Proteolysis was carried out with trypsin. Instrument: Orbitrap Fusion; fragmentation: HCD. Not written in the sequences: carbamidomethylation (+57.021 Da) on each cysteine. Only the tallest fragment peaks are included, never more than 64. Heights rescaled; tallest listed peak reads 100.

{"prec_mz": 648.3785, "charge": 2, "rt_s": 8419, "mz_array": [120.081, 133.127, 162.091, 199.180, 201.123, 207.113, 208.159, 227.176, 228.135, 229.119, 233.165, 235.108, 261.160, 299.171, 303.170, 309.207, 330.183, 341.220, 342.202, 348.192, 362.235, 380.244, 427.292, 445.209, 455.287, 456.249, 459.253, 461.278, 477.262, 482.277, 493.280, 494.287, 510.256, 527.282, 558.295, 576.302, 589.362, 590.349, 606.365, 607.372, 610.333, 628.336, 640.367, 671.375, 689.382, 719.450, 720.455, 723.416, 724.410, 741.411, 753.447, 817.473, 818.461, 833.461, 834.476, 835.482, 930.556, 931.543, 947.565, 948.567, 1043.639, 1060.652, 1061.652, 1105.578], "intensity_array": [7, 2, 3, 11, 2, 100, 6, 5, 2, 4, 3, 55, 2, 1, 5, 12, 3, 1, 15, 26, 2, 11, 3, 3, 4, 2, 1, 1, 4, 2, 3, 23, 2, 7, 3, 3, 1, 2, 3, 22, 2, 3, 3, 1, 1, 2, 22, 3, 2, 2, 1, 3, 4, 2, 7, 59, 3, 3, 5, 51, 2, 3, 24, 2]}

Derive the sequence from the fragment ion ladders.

The 2+ precursor ion, m/z 648.3785, has neutral mass 1294.742 Da.

From the C-terminus, the y series, with water plus one proton (19.018) as its origin:
y? 208.159: +189.141 = a gap, not read here
y? 309.207: +101.048 = T
y? 380.244: +71.037 = A
y? 494.287: +114.043 = N
y? 607.372: +113.085 = L/I
y? 720.455: +113.083 = L/I
y? 835.482: +115.027 = D
y? 948.567: +113.085 = L/I
y? 1061.652: +113.085 = L/I
Step from the final y ion to the whole peptide (MH+): 234.10 = a mass that would fit A + Y, or F + S, or H + P

b ladder, read from the N-terminal end, beginning with a proton (1.007):
b2 235.108: +234.101 = a mass that would fit A + Y, or F + S, or H + P
b3 348.192: +113.084 = L/I
b4 461.278: +113.086 = L/I
b5 576.302: +115.024 = D
b6 689.382: +113.080 = L/I

That gives (234.101 Da)LLDLLNAT(189.141 Da); these steps do not settle the rest. Leu and Ile weigh the same, so both are written L.

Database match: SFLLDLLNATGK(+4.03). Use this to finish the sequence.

234.101: SF, 234.100 by calculation
189.141: GK(+4.03), 189.142 by calculation
The peptide's calculated mass is 1294.743 Da.

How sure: confident
Annotated peaks: 120.081: imm. F; 133.127: y1-H2O; 199.180: internal LL-CO; 201.123: internal LD-CO; 207.113: a2; 208.159: y2; 227.176: internal LL; 228.135: internal LN; 229.119: internal LD; 233.165: internal FL-CO; 235.108: b2; 261.160: internal FL; 299.171: internal LNA; 309.207: y3; 330.183: b3-H2O; 341.220: internal LLN; 342.202: internal LLD; 348.192: b3; 362.235: y4-H2O; 380.244: y4; 455.287: internal LLDL; 461.278: b4; 477.262: y5-NH3; 494.287: y5; 558.295: b5-H2O; 576.302: b5; 589.362: y6-H2O; 590.349: y6-NH3; 607.372: y6; 671.375: b6-H2O; 689.382: b6; 720.455: y7; 817.473: y8-H2O; 818.461: y8-NH3; 835.482: y8; 930.556: y9-H2O; 931.543: y9-NH3; 948.567: y9; 1043.639: y10-H2O; 1061.652: y10